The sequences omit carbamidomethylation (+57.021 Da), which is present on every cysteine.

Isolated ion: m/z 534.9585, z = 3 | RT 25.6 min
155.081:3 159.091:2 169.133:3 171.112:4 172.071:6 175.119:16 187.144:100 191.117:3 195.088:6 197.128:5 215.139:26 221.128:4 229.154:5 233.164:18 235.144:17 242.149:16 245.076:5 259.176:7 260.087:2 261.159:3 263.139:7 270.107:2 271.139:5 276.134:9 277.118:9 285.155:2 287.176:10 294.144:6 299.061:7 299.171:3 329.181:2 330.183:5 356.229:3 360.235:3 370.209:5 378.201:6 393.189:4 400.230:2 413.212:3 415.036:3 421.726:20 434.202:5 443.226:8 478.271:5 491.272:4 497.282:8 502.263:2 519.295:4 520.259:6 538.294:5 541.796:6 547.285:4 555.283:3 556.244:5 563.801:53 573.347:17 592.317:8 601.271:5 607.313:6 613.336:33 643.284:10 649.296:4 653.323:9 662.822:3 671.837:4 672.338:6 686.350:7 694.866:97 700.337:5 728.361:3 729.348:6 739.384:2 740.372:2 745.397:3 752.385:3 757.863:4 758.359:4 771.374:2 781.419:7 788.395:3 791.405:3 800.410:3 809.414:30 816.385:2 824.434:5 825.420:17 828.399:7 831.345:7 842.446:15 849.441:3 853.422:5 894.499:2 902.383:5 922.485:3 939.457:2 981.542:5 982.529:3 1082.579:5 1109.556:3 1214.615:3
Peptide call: TIYVGNLPGDIRER
Certainty: 50%
Not ruled out: TLYVGNLPGDIRER, 50%
Leucine and isoleucine cannot be told apart here.
Precursor neutral mass: 1601.854 Da
Fragment annotation, taking the likeliest candidate: 155.081 (int PG), 172.071 (int GN), 175.119 (y1), 187.144 (a2), 197.128 (b2-H2O), 215.139 (b2), 235.144 (int YV-CO), 263.139 (int YV), 270.107 (int PGD), 271.139 (int VGN), 285.155 (int GNL), 287.176 (y4^2), 378.201 (b3), 413.212 (y7-NH3^2), 421.726 (y7^2), 434.202 (int YVGN), 478.271 (y8^2), 555.283 (y10-NH3^2), 563.801 (y10^2), 573.347 (y4), 613.336 (y11^2), 686.350 (y12-NH3^2), 694.866 (y12^2), 728.361 (y6-NH3), 745.397 (y6), 824.434 (y7-H2O), 825.420 (y7-NH3), 842.446 (y7)

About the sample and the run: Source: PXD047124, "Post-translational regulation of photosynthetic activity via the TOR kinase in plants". Organism: Nicotiana benthamiana. The sample: material: leaf; treatment: vehicle (DMSO). Proteins were digested with trypsin. Instrument = Q Exactive; fragmentation = HCD.